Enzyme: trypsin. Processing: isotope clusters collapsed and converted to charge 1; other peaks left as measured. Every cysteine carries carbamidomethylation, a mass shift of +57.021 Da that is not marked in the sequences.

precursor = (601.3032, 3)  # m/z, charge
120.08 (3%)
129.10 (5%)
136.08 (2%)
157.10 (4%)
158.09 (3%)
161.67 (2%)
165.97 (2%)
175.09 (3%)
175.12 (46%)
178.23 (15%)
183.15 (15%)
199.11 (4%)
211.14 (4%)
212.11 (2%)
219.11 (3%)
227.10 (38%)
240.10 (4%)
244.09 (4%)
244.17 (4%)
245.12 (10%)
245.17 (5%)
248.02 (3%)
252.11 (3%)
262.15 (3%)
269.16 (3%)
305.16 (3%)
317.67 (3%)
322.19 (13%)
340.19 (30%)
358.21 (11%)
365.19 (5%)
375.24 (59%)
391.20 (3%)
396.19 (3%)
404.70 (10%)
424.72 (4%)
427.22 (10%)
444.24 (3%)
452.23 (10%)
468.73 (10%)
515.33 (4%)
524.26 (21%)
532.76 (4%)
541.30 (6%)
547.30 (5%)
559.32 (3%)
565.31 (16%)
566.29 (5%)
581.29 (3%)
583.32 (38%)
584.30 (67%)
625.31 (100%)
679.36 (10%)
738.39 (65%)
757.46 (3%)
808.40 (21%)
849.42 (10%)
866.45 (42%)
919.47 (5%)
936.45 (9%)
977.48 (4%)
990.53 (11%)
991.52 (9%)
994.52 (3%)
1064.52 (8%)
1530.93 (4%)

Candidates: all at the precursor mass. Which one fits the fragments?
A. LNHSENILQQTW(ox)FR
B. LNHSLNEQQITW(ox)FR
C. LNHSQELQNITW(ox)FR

Option: B; peptide: LNHSLNEQQITW(ox)FR.

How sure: 90%
Interpreted peaks: 175.12 [y1] | 322.19 [y2] | 524.26 [y3] | 625.31 [y4] | 738.39 [y5] | 866.45 [y6] | 994.52 [y7] | 365.19 [b3] | 452.23 [b4] | 565.31 [b5] | 679.36 [b6] | 808.40 [b7] | 404.70 [b7 2+] | 936.45 [b8] | 468.73 [b8 2+] | 1064.52 [b9] | 532.76 [b9 2+] | 158.09 [y1-NH3] | 305.16 [y2-NH3] | 849.42 [y6-NH3] | 424.72 [y6-H2O 2+] | 977.48 [y7-NH3] | 547.30 [b5-H2O] | 396.19 [b7-NH3 2+] | 244.09 [NE internal] | 252.11 [NH internal] | 120.08 [imm F]